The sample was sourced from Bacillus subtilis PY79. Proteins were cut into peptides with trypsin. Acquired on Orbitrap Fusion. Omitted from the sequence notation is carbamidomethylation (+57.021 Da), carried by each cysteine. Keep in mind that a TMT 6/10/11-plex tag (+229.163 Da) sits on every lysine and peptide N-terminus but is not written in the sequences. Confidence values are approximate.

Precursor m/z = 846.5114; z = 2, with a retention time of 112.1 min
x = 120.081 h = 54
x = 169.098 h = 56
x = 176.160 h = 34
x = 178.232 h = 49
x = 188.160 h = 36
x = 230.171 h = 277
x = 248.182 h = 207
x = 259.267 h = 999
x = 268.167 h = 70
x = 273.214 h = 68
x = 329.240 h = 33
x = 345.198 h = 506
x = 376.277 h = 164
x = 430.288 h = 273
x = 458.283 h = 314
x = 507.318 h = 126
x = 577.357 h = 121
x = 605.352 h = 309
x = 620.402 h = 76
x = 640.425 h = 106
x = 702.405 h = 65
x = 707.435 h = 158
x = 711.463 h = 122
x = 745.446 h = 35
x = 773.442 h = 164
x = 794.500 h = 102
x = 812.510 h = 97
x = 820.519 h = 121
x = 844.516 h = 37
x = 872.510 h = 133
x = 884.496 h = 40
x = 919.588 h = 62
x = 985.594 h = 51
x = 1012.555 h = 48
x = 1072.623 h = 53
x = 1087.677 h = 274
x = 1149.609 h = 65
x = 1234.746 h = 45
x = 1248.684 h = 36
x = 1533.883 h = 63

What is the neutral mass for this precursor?
1691.008 Da, the result of (m/z minus 1.00728) times 2.

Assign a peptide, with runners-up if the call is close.
1. DIFPAVLSLMK 99%

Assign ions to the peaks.
345.198 b1, 458.283 b2, 605.352 b3, 230.171 whole tag, 1087.677 y8, 430.288 a2, 376.277 y1, 773.442 b5, 707.435 y4, 872.510 b6, 507.318 y2, 820.519 y5, 577.357 a3, 620.402 y3, 268.167 int(PAV), 702.405 b4, 919.588 y6, 169.098 int(PA), 120.081 immonium F, 1072.623 b8, 985.594 b7, 1234.746 y9, 844.516 a6, 745.446 a5
Apparently also in the isolation window: VTPLATITNLTSGGFSTEIVHQVLNNPTAR [z=4] - 640.425 b4, 711.463 b5, 812.510 b6, 884.496 y8, 1012.555 y9, 1149.609 y10, 1248.684 y11